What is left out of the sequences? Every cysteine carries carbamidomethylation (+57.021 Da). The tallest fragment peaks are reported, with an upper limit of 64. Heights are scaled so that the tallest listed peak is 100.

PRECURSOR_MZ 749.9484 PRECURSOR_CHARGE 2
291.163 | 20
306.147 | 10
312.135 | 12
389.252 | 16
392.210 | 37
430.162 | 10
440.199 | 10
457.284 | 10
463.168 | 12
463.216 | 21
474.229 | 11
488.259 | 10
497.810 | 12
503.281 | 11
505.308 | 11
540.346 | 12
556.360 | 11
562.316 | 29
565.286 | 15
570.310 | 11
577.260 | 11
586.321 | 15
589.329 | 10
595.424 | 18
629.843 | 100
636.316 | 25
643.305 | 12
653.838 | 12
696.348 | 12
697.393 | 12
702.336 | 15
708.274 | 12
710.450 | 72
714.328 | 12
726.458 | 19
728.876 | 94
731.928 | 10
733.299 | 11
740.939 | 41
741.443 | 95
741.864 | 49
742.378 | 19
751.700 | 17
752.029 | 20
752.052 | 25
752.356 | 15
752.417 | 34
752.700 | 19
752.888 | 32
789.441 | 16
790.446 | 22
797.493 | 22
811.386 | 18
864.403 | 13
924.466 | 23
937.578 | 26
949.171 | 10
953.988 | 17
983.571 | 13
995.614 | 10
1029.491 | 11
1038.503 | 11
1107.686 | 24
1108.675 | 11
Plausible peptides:
1) RLILVDVQGITGSK [tentative]
2) RLILVDVQGLTGSK [tentative]
I/L variants: identical fragment masses.
Observed mass: 1497.882 Da
What each peak is under the best match: 291.163 = y(3), 392.210 = y(4), 562.316 = y(6), 789.441 = y(8), 595.424 = b(5), 710.450 = b(6), 937.578 = b(8), 497.810 = b(9)++, 1107.686 = b(10), 740.939 = precursor-H2O++, 741.443 = precursor-NH3++

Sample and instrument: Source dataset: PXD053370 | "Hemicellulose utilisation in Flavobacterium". Organism of origin: Flavobacterium sp. F52. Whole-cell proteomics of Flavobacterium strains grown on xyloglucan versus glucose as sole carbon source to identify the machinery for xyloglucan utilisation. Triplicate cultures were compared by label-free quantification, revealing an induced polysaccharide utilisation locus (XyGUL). The sample: material: whole cells; medium: minimal A medium with glucose. The peptides result from digestion with trypsin. Instrument = Orbitrap Fusion.